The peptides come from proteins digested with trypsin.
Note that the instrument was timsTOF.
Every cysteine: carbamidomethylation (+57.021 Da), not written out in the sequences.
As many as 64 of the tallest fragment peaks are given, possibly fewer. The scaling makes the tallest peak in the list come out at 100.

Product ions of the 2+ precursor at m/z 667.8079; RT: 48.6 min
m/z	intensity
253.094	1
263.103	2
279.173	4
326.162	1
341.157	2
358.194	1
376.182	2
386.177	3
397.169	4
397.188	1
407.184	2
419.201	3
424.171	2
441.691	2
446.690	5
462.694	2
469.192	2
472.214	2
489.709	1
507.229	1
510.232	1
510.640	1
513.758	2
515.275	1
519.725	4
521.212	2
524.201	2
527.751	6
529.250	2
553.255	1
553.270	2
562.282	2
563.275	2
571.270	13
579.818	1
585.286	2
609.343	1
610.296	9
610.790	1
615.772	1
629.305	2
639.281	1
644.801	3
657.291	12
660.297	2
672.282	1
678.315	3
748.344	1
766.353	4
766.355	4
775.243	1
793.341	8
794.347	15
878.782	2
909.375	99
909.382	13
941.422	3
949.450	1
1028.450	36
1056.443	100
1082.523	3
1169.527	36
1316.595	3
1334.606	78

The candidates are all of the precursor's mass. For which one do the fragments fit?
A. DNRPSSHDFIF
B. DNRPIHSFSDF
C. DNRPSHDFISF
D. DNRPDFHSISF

The peptide is DNRPSSHDFIF (A). Matching b and y ions: 11 for A, 6 for B, 6 for C and 7 for D.

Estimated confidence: 0.99
Peak assignments: y2 (279.173); int(DFI) (376.182); b3 (386.177); b9-H2O++ (519.725); y9++ (553.270); y10++ (610.296); b6-H2O (639.281); b6 (657.291); y5-H2O (660.297); y5 (678.315); a7 (766.355); b7 (794.347); b8 (909.382); y8 (949.450); a9 (1028.450); b9 (1056.443); b10 (1169.527); precursor (1334.606)